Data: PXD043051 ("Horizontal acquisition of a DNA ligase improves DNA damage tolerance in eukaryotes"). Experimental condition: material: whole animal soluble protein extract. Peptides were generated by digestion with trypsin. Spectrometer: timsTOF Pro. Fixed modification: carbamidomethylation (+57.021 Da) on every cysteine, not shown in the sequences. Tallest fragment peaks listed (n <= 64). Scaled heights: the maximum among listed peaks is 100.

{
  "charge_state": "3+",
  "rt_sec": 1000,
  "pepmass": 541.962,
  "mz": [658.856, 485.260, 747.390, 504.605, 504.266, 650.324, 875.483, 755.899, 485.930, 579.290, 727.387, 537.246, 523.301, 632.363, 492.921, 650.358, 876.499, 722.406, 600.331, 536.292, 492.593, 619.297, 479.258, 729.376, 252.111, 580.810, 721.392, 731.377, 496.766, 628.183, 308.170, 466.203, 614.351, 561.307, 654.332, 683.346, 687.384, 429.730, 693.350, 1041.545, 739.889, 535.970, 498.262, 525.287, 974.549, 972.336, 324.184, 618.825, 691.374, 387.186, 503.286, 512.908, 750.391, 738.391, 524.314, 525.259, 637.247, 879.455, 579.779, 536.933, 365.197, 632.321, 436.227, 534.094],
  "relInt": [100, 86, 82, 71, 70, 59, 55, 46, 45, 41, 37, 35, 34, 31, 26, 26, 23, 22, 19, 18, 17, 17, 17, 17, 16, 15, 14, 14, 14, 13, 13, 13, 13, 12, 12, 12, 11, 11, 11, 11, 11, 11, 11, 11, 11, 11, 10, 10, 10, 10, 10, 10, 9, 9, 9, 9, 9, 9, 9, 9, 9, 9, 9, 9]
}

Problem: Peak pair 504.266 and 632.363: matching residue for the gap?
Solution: The difference is 128.097, which corresponds to lysine (K), residue mass 128.095.

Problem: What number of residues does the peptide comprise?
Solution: Length: 15 residues.

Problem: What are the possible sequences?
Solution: {"IGHGVDAVKDKVEQ(deam)K": "95%"}

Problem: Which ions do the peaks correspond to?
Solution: y12++ = 658.856; y13+++ = 485.260; y6 = 747.390; y4 = 504.266; b7 = 650.324; y7 = 875.483; y14++ = 755.899; b6 = 579.290; y13++ = 727.387; y9++ = 523.301; y5 = 632.363; precursor-NH3+++ = 536.292; y6-H2O = 729.376; int. GHG = 252.111; y10++ = 580.810; b8-H2O = 731.377; b10++ = 496.766; b3 = 308.170; y5-H2O = 614.351; y7-NH3++ = 429.730; y8 = 974.549; y3-H2O = 387.186; b4 = 365.197; b7-H2O = 632.321